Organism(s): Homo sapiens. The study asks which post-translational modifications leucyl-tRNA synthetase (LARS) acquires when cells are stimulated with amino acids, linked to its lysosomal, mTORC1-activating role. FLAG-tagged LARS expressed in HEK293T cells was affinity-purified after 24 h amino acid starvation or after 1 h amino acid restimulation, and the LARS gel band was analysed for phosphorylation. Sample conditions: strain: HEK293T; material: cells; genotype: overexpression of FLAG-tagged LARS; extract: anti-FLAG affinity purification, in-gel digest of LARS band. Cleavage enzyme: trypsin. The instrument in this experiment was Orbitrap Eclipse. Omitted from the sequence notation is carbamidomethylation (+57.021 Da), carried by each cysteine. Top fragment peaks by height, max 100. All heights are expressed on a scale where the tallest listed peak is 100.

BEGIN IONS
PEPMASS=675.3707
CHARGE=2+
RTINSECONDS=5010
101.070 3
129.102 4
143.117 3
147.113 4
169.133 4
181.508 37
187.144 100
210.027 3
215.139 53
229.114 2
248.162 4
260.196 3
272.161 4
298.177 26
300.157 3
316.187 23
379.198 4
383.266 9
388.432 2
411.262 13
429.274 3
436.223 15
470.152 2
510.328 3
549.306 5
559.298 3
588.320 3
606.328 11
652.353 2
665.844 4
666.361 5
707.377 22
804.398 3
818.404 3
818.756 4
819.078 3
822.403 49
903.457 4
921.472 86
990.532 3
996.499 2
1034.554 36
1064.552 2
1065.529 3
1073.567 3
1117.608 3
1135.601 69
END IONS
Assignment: TLTIVDTGIGMTK
Confidence: 50%
Not ruled out: TLTLVDTGIGMTK [50%]
Mass alone cannot separate the I and L versions.
Annotation (best match): 129.102 [y1-H2O] | 147.113 [y1] | 187.144 [a2] | 215.139 [b2] | 248.162 [y2] | 272.161 [TGI internal] | 298.177 [b3-H2O] | 316.187 [b3] | 379.198 [y3] | 411.262 [b4-H2O] | 429.274 [b4] | 436.223 [y4] | 510.328 [b5-H2O] | 549.306 [y5] | 559.298 [y11-H2O^2] | 588.320 [y6-H2O] | 606.328 [y6] | 666.361 [precursor-H2O^2] | 707.377 [y7] | 804.398 [y8-H2O] | 822.403 [y8] | 903.457 [y9-H2O] | 921.472 [y9] | 1034.554 [y10] | 1135.601 [y11]